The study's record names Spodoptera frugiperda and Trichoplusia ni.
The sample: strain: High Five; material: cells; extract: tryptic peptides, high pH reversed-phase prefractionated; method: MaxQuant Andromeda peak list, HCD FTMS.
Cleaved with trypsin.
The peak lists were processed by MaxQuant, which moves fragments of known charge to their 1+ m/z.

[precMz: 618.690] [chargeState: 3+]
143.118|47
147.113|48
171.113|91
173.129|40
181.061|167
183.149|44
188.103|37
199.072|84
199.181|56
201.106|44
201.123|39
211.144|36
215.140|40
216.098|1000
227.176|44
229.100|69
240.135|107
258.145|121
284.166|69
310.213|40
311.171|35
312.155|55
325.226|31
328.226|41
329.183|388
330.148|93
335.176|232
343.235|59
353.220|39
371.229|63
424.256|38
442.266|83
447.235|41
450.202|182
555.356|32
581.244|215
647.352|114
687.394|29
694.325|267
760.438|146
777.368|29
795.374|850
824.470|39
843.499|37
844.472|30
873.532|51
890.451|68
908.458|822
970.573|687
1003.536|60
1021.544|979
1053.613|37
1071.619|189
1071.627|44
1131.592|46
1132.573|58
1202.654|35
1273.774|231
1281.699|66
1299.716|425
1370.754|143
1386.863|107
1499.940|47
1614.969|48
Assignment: IGSLIAPMTPLLSLYHK
Chance of being right: 99%
Formula: C87H144N20O22S
Monoisotopic mass: 1853.0485 Da
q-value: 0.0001
Fragment ions:
a2: 143.12
y1: 147.11
b2: 171.11
b3-18: 240.14
b3: 258.15
internal PMT: 330.15
a4: 343.24
b4-18: 353.22
b4: 371.23
y3: 447.24
b6: 555.36
y5: 647.35
y6: 760.44
y8: 970.57
y9-18: 1053.61
y9: 1071.62
y10: 1202.65
y11-18: 1281.70
y11: 1299.72
y12: 1370.75